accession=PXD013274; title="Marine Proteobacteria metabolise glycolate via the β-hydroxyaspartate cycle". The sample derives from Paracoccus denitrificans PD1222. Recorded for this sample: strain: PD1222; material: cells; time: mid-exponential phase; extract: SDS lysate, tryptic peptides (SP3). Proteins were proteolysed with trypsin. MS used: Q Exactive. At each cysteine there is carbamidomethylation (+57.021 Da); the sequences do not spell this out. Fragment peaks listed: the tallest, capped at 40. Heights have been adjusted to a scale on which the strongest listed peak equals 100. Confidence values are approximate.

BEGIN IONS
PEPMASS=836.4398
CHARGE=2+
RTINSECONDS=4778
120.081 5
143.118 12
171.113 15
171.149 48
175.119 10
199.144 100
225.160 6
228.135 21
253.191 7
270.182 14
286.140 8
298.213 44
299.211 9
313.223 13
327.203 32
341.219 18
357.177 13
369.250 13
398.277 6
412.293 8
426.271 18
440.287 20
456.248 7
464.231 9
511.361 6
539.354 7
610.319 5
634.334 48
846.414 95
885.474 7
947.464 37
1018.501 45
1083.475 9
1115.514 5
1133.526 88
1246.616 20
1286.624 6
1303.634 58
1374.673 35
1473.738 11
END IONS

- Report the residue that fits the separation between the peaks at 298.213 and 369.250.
  The observed gap, 71.037, agrees with the residue mass of alanine (A), 71.037.

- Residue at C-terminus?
  Arginine (R).

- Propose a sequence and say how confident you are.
  1. VVVAGIDATPDGLSAMR - 0.99

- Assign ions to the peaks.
  143.118 = VA-28 internal, 171.113 = VA internal, 171.149 = a(2), 175.119 = y(1), 199.144 = b(2), 228.135 = VAG internal, 270.182 = VVA internal, 286.140 = GID internal, 298.213 = b(3), 327.203 = VVAG internal, 341.219 = VAGI internal, 357.177 = AGID internal, 369.250 = b(4), 398.277 = a(5), 426.271 = b(5), 464.231 = y(4), 511.361 = a(6), 539.354 = b(6), 634.334 = y(6), 846.414 = y(8), 947.464 = y(9), 1018.501 = y(10), 1115.514 = y(11)-18, 1133.526 = y(11), 1246.616 = y(12), 1303.634 = y(13), 1374.673 = y(14), 1473.738 = y(15)

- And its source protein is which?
  Monosaccharide ABC transporter substrate-binding protein, CUT2 family (Pden_1681, A1B2N4), residues 238 to 254.